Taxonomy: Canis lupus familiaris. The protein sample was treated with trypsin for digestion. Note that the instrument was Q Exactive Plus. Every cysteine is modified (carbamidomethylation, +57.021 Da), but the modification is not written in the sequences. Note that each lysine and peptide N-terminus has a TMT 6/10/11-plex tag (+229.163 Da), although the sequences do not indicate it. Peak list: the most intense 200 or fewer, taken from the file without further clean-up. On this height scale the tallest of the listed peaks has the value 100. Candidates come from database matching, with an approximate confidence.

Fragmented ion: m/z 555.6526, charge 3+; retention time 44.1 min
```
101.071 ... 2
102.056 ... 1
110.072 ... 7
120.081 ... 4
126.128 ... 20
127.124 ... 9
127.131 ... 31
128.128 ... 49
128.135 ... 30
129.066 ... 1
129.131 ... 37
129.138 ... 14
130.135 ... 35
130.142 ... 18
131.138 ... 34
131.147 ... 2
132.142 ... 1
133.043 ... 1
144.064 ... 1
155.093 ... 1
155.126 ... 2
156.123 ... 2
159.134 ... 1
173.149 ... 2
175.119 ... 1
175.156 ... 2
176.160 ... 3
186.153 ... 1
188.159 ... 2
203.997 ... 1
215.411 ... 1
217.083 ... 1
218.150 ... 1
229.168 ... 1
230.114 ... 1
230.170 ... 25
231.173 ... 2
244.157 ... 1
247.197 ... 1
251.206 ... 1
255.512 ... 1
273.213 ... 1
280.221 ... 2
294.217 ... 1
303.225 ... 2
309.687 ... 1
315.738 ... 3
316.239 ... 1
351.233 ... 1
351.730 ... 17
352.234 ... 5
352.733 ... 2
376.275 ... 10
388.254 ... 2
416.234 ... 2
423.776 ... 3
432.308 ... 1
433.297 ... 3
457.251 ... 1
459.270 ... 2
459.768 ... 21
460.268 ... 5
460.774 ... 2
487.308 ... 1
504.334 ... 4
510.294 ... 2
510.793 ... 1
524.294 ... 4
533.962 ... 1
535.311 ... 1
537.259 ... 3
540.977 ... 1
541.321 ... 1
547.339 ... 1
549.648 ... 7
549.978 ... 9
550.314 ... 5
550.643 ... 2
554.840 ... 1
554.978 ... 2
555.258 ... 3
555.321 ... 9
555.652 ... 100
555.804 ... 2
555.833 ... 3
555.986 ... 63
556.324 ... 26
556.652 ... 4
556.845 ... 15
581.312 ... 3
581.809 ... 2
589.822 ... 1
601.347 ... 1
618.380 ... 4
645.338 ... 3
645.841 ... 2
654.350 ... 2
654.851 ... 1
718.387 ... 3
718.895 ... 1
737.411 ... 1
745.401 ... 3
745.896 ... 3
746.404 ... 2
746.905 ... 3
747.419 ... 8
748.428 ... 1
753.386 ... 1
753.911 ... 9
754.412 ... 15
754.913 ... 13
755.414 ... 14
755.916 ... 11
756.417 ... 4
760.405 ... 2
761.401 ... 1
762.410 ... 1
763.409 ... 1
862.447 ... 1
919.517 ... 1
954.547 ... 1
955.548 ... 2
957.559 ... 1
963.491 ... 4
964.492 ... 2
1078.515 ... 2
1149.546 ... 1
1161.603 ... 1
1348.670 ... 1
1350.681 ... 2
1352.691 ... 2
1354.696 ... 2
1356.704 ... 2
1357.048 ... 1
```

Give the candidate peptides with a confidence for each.
KDTDENQK
Confidence: almost certain, 99%

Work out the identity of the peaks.
555.652 is parent(3+), 555.986 is parent(3+)+i, 128.128 is reporter ion, 129.131 is reporter ion, 130.135 is reporter ion, 131.138 is reporter ion, 127.131 is reporter ion, 128.135 is reporter ion, 556.324 is parent(3+)+2i, 230.170 is whole tag, 459.768 is b4(2+), 126.128 is reporter ion, 130.142 is reporter ion, 351.730 is b2(2+), 129.138 is reporter ion, 376.275 is y1, 127.124 is reporter ion, 549.978 is parent-NH3(3+), 747.419 is y4, 549.648 is parent-H2O(3+), 460.268 is b4(2+)+i, 352.234 is b2(2+)+i, 550.314 is parent-NH3(3+)+i, 524.294 is b5(2+), 504.334 is y2, 618.380 is y3, 963.491 is y6, 645.338 is b7(2+), 581.312 is b6(2+), 101.071 is immonium Q, 1078.515 is y7, 460.774 is b4(2+)+2i, 581.809 is b6(2+)+i, 352.733 is b2(2+)+2i, 131.147 is reporter ion, 550.643 is parent-NH3(3+)+2i, 645.841 is b7(2+)+i, 231.173 is whole tag+i, 964.492 is y6+i, 1161.603 is b6, 862.447 is y5, 748.428 is y4+i, 487.308 is y2-NH3, 601.347 is y3-NH3, 217.083 is int(DT), 244.157 is y2-NH3(2+), 102.056 is immonium E, 294.217 is b1(2+), 132.142 is reporter ion+i